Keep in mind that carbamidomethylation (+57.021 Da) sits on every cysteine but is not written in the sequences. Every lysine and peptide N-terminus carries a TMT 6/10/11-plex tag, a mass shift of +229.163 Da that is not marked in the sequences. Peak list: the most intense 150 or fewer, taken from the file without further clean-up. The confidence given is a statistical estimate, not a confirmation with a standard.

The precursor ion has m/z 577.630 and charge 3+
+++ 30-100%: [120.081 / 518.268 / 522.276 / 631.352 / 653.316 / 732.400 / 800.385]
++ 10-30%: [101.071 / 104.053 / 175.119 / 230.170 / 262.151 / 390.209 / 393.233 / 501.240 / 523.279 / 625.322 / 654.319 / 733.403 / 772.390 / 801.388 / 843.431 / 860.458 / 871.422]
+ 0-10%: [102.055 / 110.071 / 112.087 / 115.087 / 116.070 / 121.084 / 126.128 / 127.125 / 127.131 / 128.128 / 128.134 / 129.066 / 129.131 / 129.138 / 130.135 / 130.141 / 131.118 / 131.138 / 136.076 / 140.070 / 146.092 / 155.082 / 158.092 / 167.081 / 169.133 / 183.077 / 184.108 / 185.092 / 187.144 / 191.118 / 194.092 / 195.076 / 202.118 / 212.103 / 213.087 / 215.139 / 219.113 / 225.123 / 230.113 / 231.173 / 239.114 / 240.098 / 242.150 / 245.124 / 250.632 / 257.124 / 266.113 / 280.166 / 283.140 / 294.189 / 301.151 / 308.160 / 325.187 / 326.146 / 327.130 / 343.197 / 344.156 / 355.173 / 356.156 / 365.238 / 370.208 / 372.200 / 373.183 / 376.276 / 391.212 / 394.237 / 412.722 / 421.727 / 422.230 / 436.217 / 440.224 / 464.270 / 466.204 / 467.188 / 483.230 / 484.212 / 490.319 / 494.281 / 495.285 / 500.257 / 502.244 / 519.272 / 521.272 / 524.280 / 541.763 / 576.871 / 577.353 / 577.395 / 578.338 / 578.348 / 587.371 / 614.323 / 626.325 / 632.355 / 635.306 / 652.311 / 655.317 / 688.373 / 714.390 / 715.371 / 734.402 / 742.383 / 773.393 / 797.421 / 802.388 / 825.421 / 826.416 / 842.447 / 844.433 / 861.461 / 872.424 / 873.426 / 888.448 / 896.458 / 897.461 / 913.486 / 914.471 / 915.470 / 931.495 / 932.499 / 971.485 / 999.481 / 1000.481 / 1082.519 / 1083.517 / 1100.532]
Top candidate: YEMFAQTLQQSR, probability 99%
Chemical formula: C73[13C]4H120N19[15N]O23S
Theoretical neutral mass: 1729.8660 Da
Explained intensity: 89%
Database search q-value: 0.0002
Residues the ladder does not order: none
Fragment matches: 101.071: imm Q, 102.055: imm E, 104.053: imm M, 112.087: imm R-NH3, 120.081: imm F, 121.084: imm F isotope, 126.128: tag reporter, 127.125: tag reporter, 127.131: tag reporter, 128.128: tag reporter, 128.134: tag reporter, 129.131: tag reporter, 129.138: tag reporter, 130.135: tag reporter, 130.141: tag reporter, 131.138: tag reporter, 136.076: imm Y, 158.092: y1-NH3, 175.119: y1, 187.144: TL-CO internal, 191.118: FA-CO internal, 202.118: QT-CO internal, 212.103: QT-H2O internal, 215.139: TL internal, 219.113: FA internal, 230.113: QT internal, 230.170: cleaved tag, 231.173: cleaved tag isotope, 242.150: LQ internal, 245.124: y2-NH3, 250.632: y4-H2O²⁺, 257.124: QQ internal, 262.151: y2, 283.140: AQT-H2O internal, 301.151: AQT internal, 325.187: QTL-H2O internal, 326.146: QQS-H2O internal, 343.197: QTL internal, 344.156: QQS internal, 365.238: a1, 370.208: LQQ internal, 372.200: y3-H2O, 373.183: y3-NH3, 390.209: y3, 391.212: y3 isotope, 393.233: b1, 394.237: b1 isotope, 421.727: y7-H2O²⁺, 422.230: y7-H2O²⁺ isotope, 494.281: a2, 495.285: a2 isotope, 500.257: y4-H2O, 501.240: y4-NH3, 502.244: y4-NH3 isotope, 518.268: y4, 519.272: y4 isotope, 522.276: b2, 523.279: b2 isotope, 524.280: b2 2nd isotope, 614.323: y5-NH3, 625.322: a3, 626.325: a3 isotope, 631.352: y5, 632.355: y5 isotope, 635.306: b3-H2O, 653.316: b3, 654.319: b3 isotope, 655.317: b3 2nd isotope, 714.390: y6-H2O, 715.371: y6-NH3, 732.400: y6, 733.403: y6 isotope, 734.402: y6 2nd isotope, 772.390: a4, 773.393: a4 isotope, 800.385: b4, 801.388: b4 isotope, 802.388: b4 2nd isotope, 842.447: y7-H2O, 843.431: y7-NH3, 844.433: y7-NH3 isotope, 860.458: y7, 861.461: y7 isotope, 871.422: b5, 872.424: b5 isotope, 873.426: b5 2nd isotope, 913.486: y8-H2O, 914.471: y8-NH3, 915.470: y8-NH3 isotope, 931.495: y8, 932.499: y8 isotope, 971.485: a6, 999.481: b6, 1000.481: b6 isotope, 1082.519: b7-H2O, 1083.517: b7-H2O isotope, 1100.532: b7

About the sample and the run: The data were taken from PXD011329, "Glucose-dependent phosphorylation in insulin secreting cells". The sample is from Rattus norvegicus. Sample conditions: strain: INS-1E; material: cell lysate; medium: Krebs-Ringer bicarbonate HEPES buffer; extract: TiO2 phosphopeptide-enriched; multiplexed conditions: high glucose 16.7 mM and low glucose 2.5 mM at 5, 30 and 60 min. Digested with trypsin. Run on LTQ Orbitrap Elite.